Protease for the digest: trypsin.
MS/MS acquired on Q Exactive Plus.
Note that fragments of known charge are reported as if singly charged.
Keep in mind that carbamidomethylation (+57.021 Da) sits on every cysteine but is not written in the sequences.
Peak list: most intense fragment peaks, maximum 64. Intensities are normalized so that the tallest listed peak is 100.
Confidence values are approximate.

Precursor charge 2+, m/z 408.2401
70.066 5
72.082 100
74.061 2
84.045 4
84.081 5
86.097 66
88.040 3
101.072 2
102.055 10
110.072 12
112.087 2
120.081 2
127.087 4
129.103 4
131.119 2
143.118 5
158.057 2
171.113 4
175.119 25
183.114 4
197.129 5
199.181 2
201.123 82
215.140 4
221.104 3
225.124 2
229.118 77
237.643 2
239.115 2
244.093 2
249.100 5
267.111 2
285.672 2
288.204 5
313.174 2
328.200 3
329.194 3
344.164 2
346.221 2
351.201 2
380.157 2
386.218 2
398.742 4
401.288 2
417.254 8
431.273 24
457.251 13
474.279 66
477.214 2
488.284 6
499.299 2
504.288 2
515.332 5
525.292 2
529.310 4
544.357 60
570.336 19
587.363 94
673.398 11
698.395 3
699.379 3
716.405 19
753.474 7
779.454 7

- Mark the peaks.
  [(175.119, "y1 +R"), (346.221, "y2 +K(carb)"), (417.254, "y3 +A"), (474.279, "y4 +G"), (237.643, "y4^2+"), (587.363, "y5 +I"), (716.405, "y6 +E"), (229.118, "b2 +VE"), (329.194, "y2-17"), (457.251, "y4-17"), (570.336, "y5-17"), (285.672, "y5-17^2+"), (698.395, "y6-18"), (699.379, "y6-17"), (201.123, "a2"), (143.118, "internal IG-28"), (171.113, "internal IG"), (72.082, "imm. V"), (84.045, "imm. E-18"), (86.097, "imm. L/I"), (102.055, "imm. E"), (112.087, "imm. R-17")]

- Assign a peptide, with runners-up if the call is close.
  1. VEIGAK(carb)R, probability 0.90